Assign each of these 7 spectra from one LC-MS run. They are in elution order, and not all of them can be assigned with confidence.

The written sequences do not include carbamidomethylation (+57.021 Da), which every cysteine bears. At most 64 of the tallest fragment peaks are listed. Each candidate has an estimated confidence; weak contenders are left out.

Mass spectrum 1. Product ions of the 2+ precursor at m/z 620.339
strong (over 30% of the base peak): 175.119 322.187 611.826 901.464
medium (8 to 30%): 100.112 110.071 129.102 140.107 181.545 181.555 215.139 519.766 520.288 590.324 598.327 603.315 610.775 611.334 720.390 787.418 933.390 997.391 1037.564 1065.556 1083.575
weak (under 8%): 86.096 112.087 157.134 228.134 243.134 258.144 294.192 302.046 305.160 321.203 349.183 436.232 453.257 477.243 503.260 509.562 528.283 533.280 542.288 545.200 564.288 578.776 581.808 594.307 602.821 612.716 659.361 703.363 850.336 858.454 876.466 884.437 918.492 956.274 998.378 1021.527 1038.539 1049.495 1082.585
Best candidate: K[Propionyl]HNQRPTFR (leaning) / [Propionyl]-KHNQRPTFR (doubtful)
Peaks accounted for for the first candidate: 110.071 = H immonium | 112.087 = R-NH3 immonium | 157.134 = a(1) | 175.119 = y(1) | 294.192 = a(2) | 305.160 = b(2)-NH3 | 322.187 = b(2) | 436.232 = b(3) | 503.260 = y(4)-NH3 | 519.766 = y(8)-NH3²⁺ | 520.288 = y(4) | 528.283 = y(8)²⁺ | 533.280 = b(8)²⁺ | 564.288 = b(4) | 611.334 = parent-H2O²⁺ | 611.826 = parent-NH3²⁺ | 659.361 = y(5)-NH3 | 703.363 = b(5)-NH3 | 720.390 = b(5) | 787.418 = y(6)-NH3 | 901.464 = b(7)-NH3 | 918.492 = b(7) | 1037.564 = a(8) | 1065.556 = b(8)

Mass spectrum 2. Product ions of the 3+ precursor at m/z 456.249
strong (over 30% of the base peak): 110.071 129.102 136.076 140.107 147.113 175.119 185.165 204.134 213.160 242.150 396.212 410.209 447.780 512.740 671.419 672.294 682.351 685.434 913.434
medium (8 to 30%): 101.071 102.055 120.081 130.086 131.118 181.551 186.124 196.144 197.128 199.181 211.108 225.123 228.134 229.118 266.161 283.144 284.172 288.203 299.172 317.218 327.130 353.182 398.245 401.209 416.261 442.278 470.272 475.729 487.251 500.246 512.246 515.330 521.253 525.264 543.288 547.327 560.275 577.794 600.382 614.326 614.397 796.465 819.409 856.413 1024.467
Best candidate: VLLQGK[Propionyl]GDSEHK (fairly confident)
Peaks accounted for: 101.071 = Q immonium | 102.055 = E immonium | 110.071 = H immonium | 129.102 = y(1)-H2O | 130.086 = y(1)-NH3 | 147.113 = y(1) | 185.165 = a(2) | 213.160 = b(2) | 266.161 = y(2)-H2O | 284.172 = y(2) | 299.172 = internal-LQG | 500.246 = y(4) | 512.246 = y(9)-H2O²⁺ | 512.740 = y(9)-NH3²⁺ | 521.253 = y(9)²⁺ | 577.794 = y(10)²⁺ | 672.294 = y(6) | 856.413 = y(7) | 913.434 = y(8) | 1024.467 = y(9)-NH3

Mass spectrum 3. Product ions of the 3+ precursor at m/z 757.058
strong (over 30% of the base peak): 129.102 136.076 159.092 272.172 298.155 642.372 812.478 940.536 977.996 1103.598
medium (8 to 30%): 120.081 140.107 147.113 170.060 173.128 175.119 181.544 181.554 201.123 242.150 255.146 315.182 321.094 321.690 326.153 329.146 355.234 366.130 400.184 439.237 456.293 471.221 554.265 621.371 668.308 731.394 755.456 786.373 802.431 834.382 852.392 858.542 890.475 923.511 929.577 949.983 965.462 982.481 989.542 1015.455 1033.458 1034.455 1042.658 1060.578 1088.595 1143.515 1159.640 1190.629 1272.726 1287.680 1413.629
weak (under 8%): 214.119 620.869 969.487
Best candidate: WKPPMIDNPSYQGIWK[Propionyl]PR (fairly confident)
Peaks accounted for: 136.076 = Y immonium | 159.092 = W immonium | 175.119 = y(1) | 255.146 = b(4)²⁺ | 272.172 = y(2) | 298.155 = b(2)-NH3 | 315.182 = b(2) | 321.690 = y(4)²⁺ | 326.153 = internal-PPM | 439.237 = internal-PPMI | 456.293 = y(3) | 554.265 = internal-PPMID | 642.372 = y(4) | 668.308 = internal-PPMIDN | 755.456 = y(5) | 812.478 = y(6) | 923.511 = y(7)-NH3 | 940.536 = y(7) | 965.462 = b(8)-NH3 | 969.487 = y(16)-NH3²⁺ | 977.996 = y(16)²⁺ | 982.481 = b(8) | 1103.598 = y(8) | 1190.629 = y(9) | 1287.680 = y(10)

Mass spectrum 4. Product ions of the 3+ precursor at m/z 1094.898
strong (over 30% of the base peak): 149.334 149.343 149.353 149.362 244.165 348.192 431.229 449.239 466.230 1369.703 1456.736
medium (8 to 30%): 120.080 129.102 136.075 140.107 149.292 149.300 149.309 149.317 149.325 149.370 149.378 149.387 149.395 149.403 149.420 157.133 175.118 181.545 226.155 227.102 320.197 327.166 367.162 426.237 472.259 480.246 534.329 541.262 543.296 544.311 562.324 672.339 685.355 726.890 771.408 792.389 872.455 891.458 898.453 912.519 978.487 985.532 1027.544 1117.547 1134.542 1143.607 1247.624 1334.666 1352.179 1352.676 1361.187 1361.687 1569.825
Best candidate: K[Propionyl]YTLPPGVDPTQVSSSLSPEGTLTVEAPMPK (fairly confident)
Peaks accounted for: 129.102 = y(1)-H2O | 136.075 = Y immonium | 157.133 = a(1) | 226.155 = y(2)-H2O | 227.102 = internal-PE | 244.165 = y(2) | 320.197 = a(2) | 327.166 = internal-PTQ | 348.192 = b(2) | 426.237 = internal-PTQV | 431.229 = b(3)-H2O | 449.239 = b(3) | 466.230 = internal-PPGVD | 472.259 = y(4) | 534.329 = a(4) | 543.296 = y(5) | 544.311 = b(4)-H2O | 562.324 = b(4) | 672.339 = y(6) | 685.355 = y(13)²⁺ | 726.890 = b(13)²⁺ | 771.408 = y(7) | 872.455 = y(8) | 912.519 = b(8) | 985.532 = y(9) | 1027.544 = b(9) | 1143.607 = y(11) | 1352.179 = y(27)-H2O²⁺ | 1352.676 = y(13)-NH3 | 1361.187 = y(27)²⁺ | 1361.687 = b(26)-H2O²⁺ | 1369.703 = y(13) | 1456.736 = y(14) | 1569.825 = y(15)

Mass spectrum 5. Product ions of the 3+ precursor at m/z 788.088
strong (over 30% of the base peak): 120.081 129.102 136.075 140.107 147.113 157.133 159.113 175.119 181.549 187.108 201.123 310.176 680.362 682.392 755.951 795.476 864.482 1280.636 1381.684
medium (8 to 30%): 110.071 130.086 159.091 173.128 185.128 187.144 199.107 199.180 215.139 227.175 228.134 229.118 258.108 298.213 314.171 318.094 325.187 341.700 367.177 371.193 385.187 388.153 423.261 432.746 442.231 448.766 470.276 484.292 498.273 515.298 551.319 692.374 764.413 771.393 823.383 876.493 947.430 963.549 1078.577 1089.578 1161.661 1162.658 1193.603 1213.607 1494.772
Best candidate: SVPTWLK[Propionyl]LTSDDVK[Propionyl]EQIYK (fairly confident)
Peaks accounted for: 129.102 = y(1)-H2O | 130.086 = y(1)-NH3 | 136.075 = Y immonium | 147.113 = y(1) | 159.091 = W immonium | 159.113 = a(2) | 187.108 = b(2) | 310.176 = y(2) | 318.094 = internal-SDD | 367.177 = internal-PTW-H2O | 371.193 = internal-EQI | 385.187 = internal-PTW | 423.261 = y(3) | 432.746 = y(6)²⁺ | 442.231 = internal-K[Propionyl]EQ | 484.292 = internal-WLK[Propionyl] | 498.273 = internal-PTWL | 551.319 = y(4) | 680.362 = y(5) | 682.392 = internal-PTWLK[Propionyl] | 795.476 = internal-PTWLK[Propionyl]L | 864.482 = y(6) | 963.549 = y(7) | 1078.577 = y(8) | 1193.603 = y(9) | 1280.636 = y(10) | 1381.684 = y(11) | 1494.772 = y(12)

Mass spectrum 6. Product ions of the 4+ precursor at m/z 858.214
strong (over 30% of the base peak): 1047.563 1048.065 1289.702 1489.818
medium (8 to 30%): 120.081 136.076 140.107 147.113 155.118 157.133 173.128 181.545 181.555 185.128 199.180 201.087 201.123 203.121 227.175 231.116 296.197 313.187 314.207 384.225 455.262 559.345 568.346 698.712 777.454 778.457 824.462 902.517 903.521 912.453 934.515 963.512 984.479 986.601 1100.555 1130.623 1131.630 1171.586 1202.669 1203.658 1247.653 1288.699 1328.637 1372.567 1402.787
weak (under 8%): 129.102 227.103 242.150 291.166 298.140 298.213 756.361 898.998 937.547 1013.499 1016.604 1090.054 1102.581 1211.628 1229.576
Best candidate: ALQAAIQQLAEAQPEATAK[Propionyl]NLLHSLQSSGIGSK (doubtful)
Peaks accounted for: 129.102 = y(1)-H2O | 147.113 = y(1) | 157.133 = a(2) | 185.128 = b(2) | 291.166 = y(3) | 298.140 = internal-PEA | 313.187 = b(3) | 384.225 = b(4) | 455.262 = b(5) | 568.346 = b(6) | 698.712 = y(20)³⁺ | 824.462 = b(8) | 898.998 = y(17)²⁺ | 934.515 = y(18)²⁺ | 937.547 = b(9) | 963.512 = y(10) | 1047.563 = y(20)²⁺ | 1048.065 = y(20)²⁺+i | 1102.581 = y(21)-H2O²⁺ | 1211.628 = y(23)²⁺

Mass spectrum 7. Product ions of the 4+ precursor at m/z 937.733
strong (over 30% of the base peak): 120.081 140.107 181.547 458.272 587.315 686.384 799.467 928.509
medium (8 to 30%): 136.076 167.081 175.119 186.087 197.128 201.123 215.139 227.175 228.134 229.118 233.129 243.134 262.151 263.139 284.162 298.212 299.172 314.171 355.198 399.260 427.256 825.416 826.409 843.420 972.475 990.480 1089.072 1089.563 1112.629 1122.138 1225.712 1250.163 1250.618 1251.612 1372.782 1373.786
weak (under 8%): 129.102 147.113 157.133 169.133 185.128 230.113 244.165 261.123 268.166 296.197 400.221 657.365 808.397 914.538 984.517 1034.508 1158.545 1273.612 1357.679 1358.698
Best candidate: GQLTTDQVFPYPSVLNEEQTQFLK[Propionyl]ELVEPVSR (fairly confident)
Peaks accounted for: 120.081 = F immonium | 136.076 = Y immonium | 169.133 = internal-PV-CO | 175.119 = y(1) | 186.087 = b(2) | 197.128 = internal-PV | 201.123 = internal-VE-CO | 215.139 = internal-LT | 228.134 = internal-QV | 229.118 = internal-VE | 230.113 = internal-QT | 233.129 = internal-PY-CO | 243.134 = internal-EL | 261.123 = internal-PY | 262.151 = y(2) | 284.162 = internal-PSV | 298.212 = internal-LK[Propionyl] | 299.172 = b(3) | 314.171 = internal-K[Propionyl]E | 400.221 = b(4) | 427.256 = internal-LK[Propionyl]E | 458.272 = y(4) | 587.315 = y(5) | 657.365 = internal-PYPSVL | 686.384 = y(6) | 799.467 = y(7) | 825.416 = b(8)-H2O | 843.420 = b(8) | 928.509 = y(8) | 972.475 = b(9)-H2O | 990.480 = b(9) | 1112.629 = y(9) | 1225.712 = y(10) | 1372.782 = y(11) | 1373.786 = y(11)+i

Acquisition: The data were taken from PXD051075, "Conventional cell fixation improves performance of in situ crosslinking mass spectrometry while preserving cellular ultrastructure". Species listed for the study: Escherichia coli and Homo sapiens. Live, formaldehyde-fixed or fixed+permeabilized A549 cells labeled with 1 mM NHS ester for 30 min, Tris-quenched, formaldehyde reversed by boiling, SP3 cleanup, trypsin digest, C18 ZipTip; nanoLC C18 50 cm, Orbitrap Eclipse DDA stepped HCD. Recorded for this sample: strain: A549; material: cells; treatment: no fixation; dose: 1 mM labeling reagent; time: 30 min labeling; medium: Ham's F-12K with 10% FBS. Proteins were proteolysed with trypsin. For these measurements the instrument was Orbitrap Eclipse and fragmentation was done by HCD.